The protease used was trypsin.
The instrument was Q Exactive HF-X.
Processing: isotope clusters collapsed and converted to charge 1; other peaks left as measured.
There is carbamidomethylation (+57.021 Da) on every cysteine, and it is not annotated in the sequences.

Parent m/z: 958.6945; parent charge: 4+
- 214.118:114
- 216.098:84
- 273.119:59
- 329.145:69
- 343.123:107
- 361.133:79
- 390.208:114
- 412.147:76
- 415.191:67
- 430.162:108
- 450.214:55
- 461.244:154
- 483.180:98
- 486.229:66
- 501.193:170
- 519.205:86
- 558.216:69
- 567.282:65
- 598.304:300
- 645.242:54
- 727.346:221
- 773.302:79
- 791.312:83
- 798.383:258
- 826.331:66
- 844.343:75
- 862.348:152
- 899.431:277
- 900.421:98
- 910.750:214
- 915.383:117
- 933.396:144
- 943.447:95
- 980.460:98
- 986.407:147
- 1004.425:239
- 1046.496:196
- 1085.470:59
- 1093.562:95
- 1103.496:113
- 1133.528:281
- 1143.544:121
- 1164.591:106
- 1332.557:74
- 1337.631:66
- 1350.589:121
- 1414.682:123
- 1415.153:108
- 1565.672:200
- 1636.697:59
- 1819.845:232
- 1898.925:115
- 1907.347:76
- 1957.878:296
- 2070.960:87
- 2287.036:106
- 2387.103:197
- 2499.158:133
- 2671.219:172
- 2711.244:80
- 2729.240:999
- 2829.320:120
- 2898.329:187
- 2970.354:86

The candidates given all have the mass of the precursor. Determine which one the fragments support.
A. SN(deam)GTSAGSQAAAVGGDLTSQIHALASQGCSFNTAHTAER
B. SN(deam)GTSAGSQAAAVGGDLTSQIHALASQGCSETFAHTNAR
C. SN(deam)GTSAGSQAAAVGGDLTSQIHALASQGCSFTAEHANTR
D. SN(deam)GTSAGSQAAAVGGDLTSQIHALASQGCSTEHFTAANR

C. Number of matched b and y ions: 23 for A, 23 for B, 27 for C and 21 for D.

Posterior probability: 0.95
Ion assignments: 214.118 int AAA, 216.098 int SQ, 273.119 int GSQ, 329.145 int VGGD, 343.123 b4-H2O+, 361.133 b4+, 390.208 y3+, 450.214 y8++, 461.244 y4+, 501.193 b6-H2O+, 519.205 b6+, 558.216 b7-H2O+, 598.304 y5+, 645.242 b8-H2O+, 727.346 y6+, 773.302 b9-H2O+, 791.312 b9+, 798.383 y7+, 844.343 b10-H2O+, 862.348 b10+, 899.431 y8+, 915.383 b11-H2O+, 933.396 b11+, 943.447 y27+++, 986.407 b12-H2O+, 1004.425 b12+, 1046.496 y9+, 1085.470 b13-H2O+, 1103.496 b13+, 1133.528 y10+, 1143.544 y21++, 1332.557 b16+, 1350.589 y12+, 1414.682 y27++, 1565.672 y14+, 1636.697 y15+, 1957.878 y18+, 2070.960 y19+, 2387.103 y22+, 2711.244 y26-H2O+, 2729.240 y26+